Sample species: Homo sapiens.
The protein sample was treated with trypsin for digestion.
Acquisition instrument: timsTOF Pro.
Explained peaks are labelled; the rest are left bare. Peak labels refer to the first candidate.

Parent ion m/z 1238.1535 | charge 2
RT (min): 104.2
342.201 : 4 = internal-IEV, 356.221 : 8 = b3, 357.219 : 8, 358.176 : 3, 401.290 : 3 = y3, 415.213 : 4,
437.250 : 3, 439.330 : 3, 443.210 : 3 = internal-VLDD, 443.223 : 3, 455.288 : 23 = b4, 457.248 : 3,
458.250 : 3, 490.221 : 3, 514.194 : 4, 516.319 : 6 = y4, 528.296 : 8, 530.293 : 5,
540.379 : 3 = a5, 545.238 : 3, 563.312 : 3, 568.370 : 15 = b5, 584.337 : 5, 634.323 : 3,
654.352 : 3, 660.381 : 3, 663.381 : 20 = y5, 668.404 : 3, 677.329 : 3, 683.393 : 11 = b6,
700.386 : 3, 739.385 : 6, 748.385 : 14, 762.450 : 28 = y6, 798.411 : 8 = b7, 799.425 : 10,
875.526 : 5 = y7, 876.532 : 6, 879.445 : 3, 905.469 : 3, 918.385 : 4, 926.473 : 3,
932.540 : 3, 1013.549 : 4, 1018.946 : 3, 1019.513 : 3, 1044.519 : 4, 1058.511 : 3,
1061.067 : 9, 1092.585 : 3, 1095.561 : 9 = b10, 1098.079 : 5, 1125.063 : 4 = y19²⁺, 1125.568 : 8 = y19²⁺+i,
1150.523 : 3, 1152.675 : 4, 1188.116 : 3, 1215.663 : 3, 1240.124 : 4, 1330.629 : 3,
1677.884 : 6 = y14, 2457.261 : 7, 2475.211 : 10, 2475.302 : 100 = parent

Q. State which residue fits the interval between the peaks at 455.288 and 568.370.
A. The distance between the peaks is 113.082, which fits the residue mass of leucine or isoleucine (L/I), 113.084.

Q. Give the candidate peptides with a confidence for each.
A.
- LIEVLDDPAEDNLYLVFDLLR [confident, 99%]

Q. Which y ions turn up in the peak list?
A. y3, y4, y5, y6, y7, y14 and y19.

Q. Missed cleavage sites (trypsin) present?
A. Missed sites: 0.